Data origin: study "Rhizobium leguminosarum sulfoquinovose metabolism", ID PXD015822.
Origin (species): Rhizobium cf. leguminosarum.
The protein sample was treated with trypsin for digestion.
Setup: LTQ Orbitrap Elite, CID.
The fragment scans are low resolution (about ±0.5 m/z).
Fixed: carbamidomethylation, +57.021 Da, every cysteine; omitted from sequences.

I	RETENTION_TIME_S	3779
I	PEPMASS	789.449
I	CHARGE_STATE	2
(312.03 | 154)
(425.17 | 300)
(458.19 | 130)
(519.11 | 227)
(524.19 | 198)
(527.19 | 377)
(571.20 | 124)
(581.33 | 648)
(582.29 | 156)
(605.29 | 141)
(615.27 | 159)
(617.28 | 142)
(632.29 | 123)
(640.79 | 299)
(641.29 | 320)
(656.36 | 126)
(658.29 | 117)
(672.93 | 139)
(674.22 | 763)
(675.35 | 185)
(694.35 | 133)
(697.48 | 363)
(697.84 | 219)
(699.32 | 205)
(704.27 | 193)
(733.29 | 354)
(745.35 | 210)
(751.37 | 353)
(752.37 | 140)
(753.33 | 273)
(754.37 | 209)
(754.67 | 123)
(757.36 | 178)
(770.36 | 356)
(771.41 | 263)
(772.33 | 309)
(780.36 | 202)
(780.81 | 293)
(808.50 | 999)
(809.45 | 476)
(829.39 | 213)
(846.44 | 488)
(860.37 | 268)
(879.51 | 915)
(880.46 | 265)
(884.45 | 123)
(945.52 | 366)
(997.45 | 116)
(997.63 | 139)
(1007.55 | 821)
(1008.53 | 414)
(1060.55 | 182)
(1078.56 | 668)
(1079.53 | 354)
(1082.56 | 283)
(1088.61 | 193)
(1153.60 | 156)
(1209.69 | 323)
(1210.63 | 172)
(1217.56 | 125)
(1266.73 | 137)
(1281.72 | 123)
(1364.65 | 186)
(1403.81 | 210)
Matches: {"LAIAMAQAGGLGVIHR": "99%"}
Modified residues: none
Molecular formula: C69H120N22O18S
Calculated monoisotopic mass: 1576.8872 Da
Precursor neutral mass: 1576.883 Da
Explained peaks: y2 at 312.03; y3 at 425.17; y4 at 524.19; b6 at 571.20; y5 at 581.33; y5 isotope at 582.29; y12++ at 605.29; y13++ at 641.29; y6 at 694.35; y14++ at 697.48; b7 at 699.32; y15++ or y7-H2O at 733.29; y7 at 751.37; b8-NH3 at 753.33; b8 at 770.36; p-H2O++ at 780.36; y8 at 808.50; y8 isotope at 809.45; y9 at 879.51; y9 isotope at 880.46; b10 at 884.45; b11 at 997.63; y10 at 1007.55; y10 isotope at 1008.53; y11-H2O at 1060.55; y11 at 1078.56; y11 isotope at 1079.53; b13 at 1153.60; y12 at 1209.69; y12 isotope at 1210.63; b14 at 1266.73; b15 at 1403.81